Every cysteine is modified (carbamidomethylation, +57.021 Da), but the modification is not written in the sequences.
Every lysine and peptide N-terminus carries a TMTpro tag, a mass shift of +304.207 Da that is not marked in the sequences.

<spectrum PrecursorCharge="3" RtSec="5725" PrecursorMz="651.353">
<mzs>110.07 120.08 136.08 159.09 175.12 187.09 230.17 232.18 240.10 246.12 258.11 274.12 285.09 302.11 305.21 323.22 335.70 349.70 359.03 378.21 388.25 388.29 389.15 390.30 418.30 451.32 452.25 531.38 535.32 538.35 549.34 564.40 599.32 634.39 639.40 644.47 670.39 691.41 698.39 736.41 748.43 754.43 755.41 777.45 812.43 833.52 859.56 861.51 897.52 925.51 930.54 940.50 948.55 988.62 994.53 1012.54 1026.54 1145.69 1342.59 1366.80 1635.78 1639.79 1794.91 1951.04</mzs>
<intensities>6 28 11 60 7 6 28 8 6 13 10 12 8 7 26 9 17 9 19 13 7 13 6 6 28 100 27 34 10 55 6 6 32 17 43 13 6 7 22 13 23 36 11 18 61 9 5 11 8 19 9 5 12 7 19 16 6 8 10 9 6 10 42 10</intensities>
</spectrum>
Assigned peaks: y1 +K = 451.32, y2 +S = 538.35, y3 +T = 639.40, y4 +D = 754.43, y5 +W = 940.50, b1 +M(ox) = 452.25, b2 +F = 599.32, b3 +V = 698.39, b4 +G = 755.41, b5 +G = 812.43, b6 +L = 925.51, b7 +S = 1012.54, y4-H2O = 736.41, b2-CH4SO = 535.32, b3-CH4SO = 634.39, b4-CH4SO = 691.41, b5-CH4SO = 748.43, b6-CH4SO = 861.51, b7-CH4SO = 948.55, b7-H2O = 994.53, a3 = 670.39, a6 = 897.52, SW-CO internal = 246.12, SW internal = 274.12, WD internal = 302.11, SWD internal = 389.15, imm(F) = 120.08, imm(W) = 159.09, tag ion = 305.21
Top candidate: M(ox)FVGGLSWDTSK (99%)
Modified residues: oxidation on M1
Formula: C76[13C]14H140N16[15N]4O25S
Bond coverage: 11 of 11
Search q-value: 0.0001
Protein: Heterogeneous nuclear ribonucleoprotein A/B (Hnrnpab, Q99020)
Position in protein: 77-88
Residues the ladder does not order: none

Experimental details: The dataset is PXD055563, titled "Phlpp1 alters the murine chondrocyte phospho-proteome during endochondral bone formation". The specimen is from Mus musculus. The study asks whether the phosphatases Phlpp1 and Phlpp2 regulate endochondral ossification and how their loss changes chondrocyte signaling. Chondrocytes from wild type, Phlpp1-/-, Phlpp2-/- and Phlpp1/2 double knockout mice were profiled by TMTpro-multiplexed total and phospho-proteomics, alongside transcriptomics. Sample conditions: material: chondrocytes; extract: total protein (unenriched); fraction: 04. Peptides were generated by digestion with trypsin. Measured on Orbitrap Fusion Lumos.